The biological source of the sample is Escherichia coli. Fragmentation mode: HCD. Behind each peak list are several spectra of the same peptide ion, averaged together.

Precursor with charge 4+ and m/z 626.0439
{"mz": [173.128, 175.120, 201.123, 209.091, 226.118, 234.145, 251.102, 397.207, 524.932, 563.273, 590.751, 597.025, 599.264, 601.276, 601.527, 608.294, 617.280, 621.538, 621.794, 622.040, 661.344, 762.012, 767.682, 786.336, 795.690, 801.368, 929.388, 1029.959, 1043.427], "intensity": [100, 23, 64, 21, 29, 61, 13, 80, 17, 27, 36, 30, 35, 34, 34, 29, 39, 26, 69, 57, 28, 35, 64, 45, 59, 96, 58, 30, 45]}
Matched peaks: a(2) 173.128, b(2) 201.123, y(2) 234.145, internal YS 251.102, y(3) 397.207, b(14)+++ 524.932, b(15)+++ 563.273, y(10)++ 590.751, y(5) 599.264, y(21)++++ 601.276, y(21)++++ isotope 601.527, p-H2O++++ 621.538, p-NH3++++ 621.794, p-NH3++++ isotope 622.040, b(12)++ 661.344, y(20)+++ 767.682, y(13)++ 786.336, y(21)+++ 801.368, y(8) 929.388, y(18)++ 1029.959, y(9) 1043.427
Peptide matches:
1) VTNKKGNTSLYDHNN[Deamidated]NTSDYSK: tentative, 55%
2) VTNKKGNTSLYDHNNN[Deamidated]TSDYSK: doubtful, 30%
3) VTNKKGNTSLYDHN[Deamidated]NNTSDYSK: doubtful, 10%
Localization is not certain.
Protein: Protease 7 (ompT, P09169)
Species: Escherichia coli